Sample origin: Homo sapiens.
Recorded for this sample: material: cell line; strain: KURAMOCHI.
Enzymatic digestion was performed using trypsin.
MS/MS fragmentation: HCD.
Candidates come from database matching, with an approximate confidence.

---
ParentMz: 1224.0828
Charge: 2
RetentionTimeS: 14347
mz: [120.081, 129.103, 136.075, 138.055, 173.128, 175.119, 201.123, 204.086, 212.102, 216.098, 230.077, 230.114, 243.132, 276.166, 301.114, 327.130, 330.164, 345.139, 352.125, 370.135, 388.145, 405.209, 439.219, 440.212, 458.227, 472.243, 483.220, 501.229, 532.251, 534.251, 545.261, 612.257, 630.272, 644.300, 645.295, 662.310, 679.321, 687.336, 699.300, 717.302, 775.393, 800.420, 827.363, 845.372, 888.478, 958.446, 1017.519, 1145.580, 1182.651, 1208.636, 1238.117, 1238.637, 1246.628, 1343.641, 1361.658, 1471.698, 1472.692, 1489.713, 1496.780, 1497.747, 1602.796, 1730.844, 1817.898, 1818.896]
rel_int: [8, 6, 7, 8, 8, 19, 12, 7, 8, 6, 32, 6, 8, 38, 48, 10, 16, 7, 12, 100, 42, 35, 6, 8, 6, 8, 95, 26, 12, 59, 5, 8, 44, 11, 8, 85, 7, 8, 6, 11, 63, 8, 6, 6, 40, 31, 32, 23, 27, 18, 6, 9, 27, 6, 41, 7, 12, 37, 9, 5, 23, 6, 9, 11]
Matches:
* (carb)-DAASLESQLQDTQELLQEETR [firm]
Elemental formula: C99H163N29O43
Cleavages seen: 19 of 20
Measured neutral mass: 2446.151 Da
Order not shown by the fragments: D1-A2
Peak annotations: b4-H2O at 370.135, b5-H2O at 483.220, y5 at 662.310, y6 at 775.393, y4 at 534.251, b3 at 301.114, b6 at 630.272, b4 at 388.145, y11 at 1361.658, y7 at 888.478, y2 at 276.166, y12 at 1489.713, y3 at 405.209, b2 at 230.077, y8 at 1017.519, b9 at 958.446, y10 at 1246.628, b5 at 501.229, y13 at 1602.796, y9 at 1145.580, y1 at 175.119, SLE internal at 330.164, y12-NH3 at 1472.692, SL internal at 201.123, y5-H2O at 644.300, b7 at 717.302, y15 isotope at 1818.896, ESQ-H2O internal at 327.130, y15 at 1817.898, TQEL internal at 472.243, SL-CO internal at 173.128, TQ-H2O internal at 212.102, b6-H2O at 612.257, LE internal at 243.132, y12-H2O at 1471.698, ESQ internal at 345.139, LESQ internal at 458.227, SQ internal at 216.098, y11-H2O at 1343.641, y14 at 1730.844, TQ internal at 230.114, b7-H2O at 699.300